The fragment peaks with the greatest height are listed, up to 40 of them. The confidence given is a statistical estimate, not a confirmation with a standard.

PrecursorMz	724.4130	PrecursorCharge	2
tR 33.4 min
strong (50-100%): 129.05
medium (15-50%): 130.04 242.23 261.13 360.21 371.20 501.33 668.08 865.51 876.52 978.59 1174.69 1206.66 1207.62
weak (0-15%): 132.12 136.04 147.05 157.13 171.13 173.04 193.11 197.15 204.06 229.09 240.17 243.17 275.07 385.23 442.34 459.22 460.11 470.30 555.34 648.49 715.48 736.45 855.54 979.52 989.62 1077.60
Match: LKEVLEYNVVGGK [99%]
Monoisotopic mass: 1446.8082 Da
Explained intensity: 67%
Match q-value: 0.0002
Neutral mass: 1446.811 Da
Order taken from the database: Y7-N8
Ion assignments: 129.05 is y1-18 | 136.04 is Y immonium | 147.05 is y1 | 204.06 is y2 | 242.23 is b2 | 261.13 is y3 | 360.21 is y4 | 371.20 is b3 | 442.34 is a4 | 459.22 is y5 | 470.30 is b4 | 555.34 is a5 or y6-18 | 668.08 is y12(2+) | 715.48 is precursor-18(2+) | 736.45 is y7 | 865.51 is y8 | 978.59 is y9 | 979.52 is y9 M+1 | 989.62 is b8 | 1077.60 is y10 | 1206.66 is y11 | 1207.62 is y11 M+1

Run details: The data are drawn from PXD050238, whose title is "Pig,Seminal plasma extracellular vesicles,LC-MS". Organism(s): Sus scrofa domesticus. The peptides result from digestion with trypsin. Fragmentation by HCD; spectra measured on Orbitrap Fusion. Fragments were measured at unit resolution, so match them within 0.5 m/z.